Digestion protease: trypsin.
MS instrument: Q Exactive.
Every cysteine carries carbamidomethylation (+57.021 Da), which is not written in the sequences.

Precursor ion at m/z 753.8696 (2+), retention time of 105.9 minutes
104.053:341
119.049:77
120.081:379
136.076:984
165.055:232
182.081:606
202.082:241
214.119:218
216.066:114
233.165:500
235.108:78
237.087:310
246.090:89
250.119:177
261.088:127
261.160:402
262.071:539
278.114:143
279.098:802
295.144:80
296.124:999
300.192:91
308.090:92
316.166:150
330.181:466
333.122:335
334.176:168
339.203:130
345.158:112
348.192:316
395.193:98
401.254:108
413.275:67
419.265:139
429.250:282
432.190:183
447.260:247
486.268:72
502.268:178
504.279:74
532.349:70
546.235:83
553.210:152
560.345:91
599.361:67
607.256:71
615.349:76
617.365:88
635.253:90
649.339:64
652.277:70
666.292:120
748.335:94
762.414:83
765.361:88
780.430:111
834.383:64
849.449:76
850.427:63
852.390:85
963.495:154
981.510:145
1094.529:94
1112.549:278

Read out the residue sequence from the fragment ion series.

Converting the precursor at m/z 753.8696 (2+) to neutral mass gives 1505.725 Da.

y ladder, starting at 19.018 for water plus a proton, read from the C-terminus:
y1 182.081: +163.063 = Y
y2 296.124: +114.043 = N
y3 395.193: +99.069 = V
From the final y ion to the whole peptide (MH+): 1111.54 = a stretch of undetermined residues

b ladder, read from the N-terminal end, beginning with a proton (1.007):
b2 261.160: +260.153 = a gap that fits F + L/I (order open)
b3 348.192: +87.032 = S
b4 447.260: +99.068 = V
b5 560.345: +113.085 = L/I
b6 617.365: +57.020 = G
b7 780.430: +163.065 = Y
b9 981.510: +201.080 = a gap that fits N + S (order open)
b10 1112.549: +131.039 = M
Last b ion to whole peptide (MH+, less water): 376.17 = a stretch of undetermined residues

The steps fix (260.153 Da)SVLGY(201.080 Da)MVNY, where a mass stands for residues that they leave open. Leu and Ile weigh the same, so both are written L.

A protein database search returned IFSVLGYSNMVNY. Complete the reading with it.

IF accounts for the 260.153 gap (calc. 260.152).
SN accounts for the 201.080 gap (calc. 201.075).
Calculated mass 1505.722 Da; observed 1505.725 Da.

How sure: very high
Peak assignments: 104.053: immonium M, 120.081: immonium F, 136.076: immonium Y, 182.081: y1, 202.082: internal SN, 214.119: internal VN, 233.165: a2, 235.108: internal FS, 246.090: internal NM, 261.160: b2, 278.114: y2-H2O, 279.098: y2-NH3, 296.124: y2, 300.192: internal SVL, 316.166: internal FSV-H2O, 330.181: b3-H2O, 333.122: internal SNM, 334.176: internal FSV, 345.158: internal NMV, 348.192: b3, 395.193: y3, 419.265: a4, 429.250: b4-H2O, 432.190: internal SNMV, 447.260: b4, 532.349: a5, 560.345: b5, 599.361: b6-H2O, 617.365: b6, 762.414: b7-H2O, 780.430: b7, 849.449: b8-H2O, 963.495: b9-H2O, 981.510: b9, 1094.529: b10-H2O, 1112.549: b10